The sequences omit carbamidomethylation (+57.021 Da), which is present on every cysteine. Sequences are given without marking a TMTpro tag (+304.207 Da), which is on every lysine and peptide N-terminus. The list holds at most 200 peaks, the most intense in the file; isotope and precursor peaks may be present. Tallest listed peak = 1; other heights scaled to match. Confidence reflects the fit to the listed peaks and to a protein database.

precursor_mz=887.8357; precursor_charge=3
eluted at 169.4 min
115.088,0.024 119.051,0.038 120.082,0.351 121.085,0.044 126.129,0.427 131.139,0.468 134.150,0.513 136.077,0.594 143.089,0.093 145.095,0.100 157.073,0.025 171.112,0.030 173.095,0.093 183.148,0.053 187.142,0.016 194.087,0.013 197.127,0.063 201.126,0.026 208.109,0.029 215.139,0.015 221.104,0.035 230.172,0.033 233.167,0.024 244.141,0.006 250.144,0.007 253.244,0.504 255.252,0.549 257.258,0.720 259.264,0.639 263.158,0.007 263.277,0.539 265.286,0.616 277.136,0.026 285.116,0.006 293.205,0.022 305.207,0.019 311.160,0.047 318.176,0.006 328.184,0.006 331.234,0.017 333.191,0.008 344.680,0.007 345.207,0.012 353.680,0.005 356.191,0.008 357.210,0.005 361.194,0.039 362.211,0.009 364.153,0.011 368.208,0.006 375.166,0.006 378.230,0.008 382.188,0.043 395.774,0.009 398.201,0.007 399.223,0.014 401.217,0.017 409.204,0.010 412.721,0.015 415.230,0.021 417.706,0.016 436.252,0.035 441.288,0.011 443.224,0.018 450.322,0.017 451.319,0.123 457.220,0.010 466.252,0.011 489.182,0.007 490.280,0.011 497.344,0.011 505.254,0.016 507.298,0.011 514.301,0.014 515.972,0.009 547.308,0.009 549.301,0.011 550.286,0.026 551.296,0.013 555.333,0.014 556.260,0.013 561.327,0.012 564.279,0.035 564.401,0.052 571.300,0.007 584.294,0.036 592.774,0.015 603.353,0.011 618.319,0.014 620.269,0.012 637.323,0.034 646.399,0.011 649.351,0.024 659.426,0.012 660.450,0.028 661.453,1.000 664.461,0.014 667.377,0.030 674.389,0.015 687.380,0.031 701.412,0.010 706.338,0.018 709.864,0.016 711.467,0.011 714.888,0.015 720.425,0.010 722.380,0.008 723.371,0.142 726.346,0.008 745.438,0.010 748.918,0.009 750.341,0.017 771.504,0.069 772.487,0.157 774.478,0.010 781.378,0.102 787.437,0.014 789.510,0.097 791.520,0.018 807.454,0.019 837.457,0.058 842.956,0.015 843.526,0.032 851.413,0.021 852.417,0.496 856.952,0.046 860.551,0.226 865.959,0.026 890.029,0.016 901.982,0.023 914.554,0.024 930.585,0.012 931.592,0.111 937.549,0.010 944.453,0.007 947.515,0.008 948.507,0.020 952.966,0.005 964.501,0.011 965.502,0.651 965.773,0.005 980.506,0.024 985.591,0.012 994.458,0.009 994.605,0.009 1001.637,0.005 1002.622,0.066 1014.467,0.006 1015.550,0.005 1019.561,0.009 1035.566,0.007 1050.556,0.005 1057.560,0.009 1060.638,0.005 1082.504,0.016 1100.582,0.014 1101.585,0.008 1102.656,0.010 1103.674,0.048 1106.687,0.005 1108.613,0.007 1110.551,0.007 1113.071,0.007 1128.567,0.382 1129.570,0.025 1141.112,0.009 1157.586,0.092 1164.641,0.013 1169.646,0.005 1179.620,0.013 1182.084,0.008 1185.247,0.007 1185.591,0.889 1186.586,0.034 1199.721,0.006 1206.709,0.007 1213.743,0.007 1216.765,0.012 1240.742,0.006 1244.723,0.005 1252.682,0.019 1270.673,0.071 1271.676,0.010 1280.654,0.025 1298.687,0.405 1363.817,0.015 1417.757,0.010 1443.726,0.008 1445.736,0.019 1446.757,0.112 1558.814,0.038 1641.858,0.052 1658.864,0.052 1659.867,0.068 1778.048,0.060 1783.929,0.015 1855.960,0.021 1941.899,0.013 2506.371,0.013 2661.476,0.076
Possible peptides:
1) MGGSSGALYGLFLTAAAQPLK, 99%
Chemical formula: C109[13C]14H199N25[15N]4O33S | Error: -0.2 ppm | Explained intensity: 57% | Bonds covered: 18 of 20 | Observed mass: 2660.485 Da
Peak annotations:
m/z 661.45: y3
m/z 1185.59: b10
m/z 965.50: b8
m/z 136.08: immonium Y
m/z 134.15: reporter ion
m/z 852.42: b7
m/z 131.14: reporter ion
m/z 126.13: reporter ion
m/z 1298.69: b11
m/z 1128.57: b9
m/z 120.08: immonium F
m/z 860.55: y5
m/z 772.49: y4-NH3
m/z 451.32: y1
m/z 931.59: y6
m/z 781.38: b6
m/z 789.51: y4
m/z 1157.59: a10
m/z 2661.48: prec
m/z 1270.67: a11
m/z 771.50: y4-H2O
m/z 1659.87: b14
m/z 1002.62: y7
m/z 197.13: LT-H2O internal
m/z 1641.86: b14-H2O
m/z 564.40: y2
m/z 1103.67: y8
m/z 121.09: immonium F iso1
m/z 1558.81: b13
m/z 436.25: b1
m/z 1186.59: b10 iso1
m/z 637.32: b4
m/z 843.53: y5-NH3
m/z 171.11: GL internal
m/z 550.29: b3
m/z 1280.65: b11-H2O
m/z 1129.57: b9 iso1
m/z 914.55: y6-NH3
m/z 1445.74: b12
m/z 706.34: b5-H2O
m/z 331.23: y3++
m/z 187.14: LT-CO internal
m/z 215.14: LT internal
m/z 1783.93: b16-H2O
m/z 1363.82: y10
m/z 1216.77: y9
m/z 985.59: y7-NH3
m/z 1271.68: a11 iso1
m/z 1110.55: b9-H2O
m/z 1199.72: y9-NH3
m/z 357.21: LTAA internal

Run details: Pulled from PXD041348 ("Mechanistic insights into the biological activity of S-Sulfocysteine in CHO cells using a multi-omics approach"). Species of origin: Cricetulus griseus. Experimental condition: run type: fraction series; strain: CHO-K1 GS; material: cells; extract: tryptic peptides, high pH reversed-phase fraction; fraction: fraction 4. Proteolysis: trypsin. The data come from timsTOF Pro.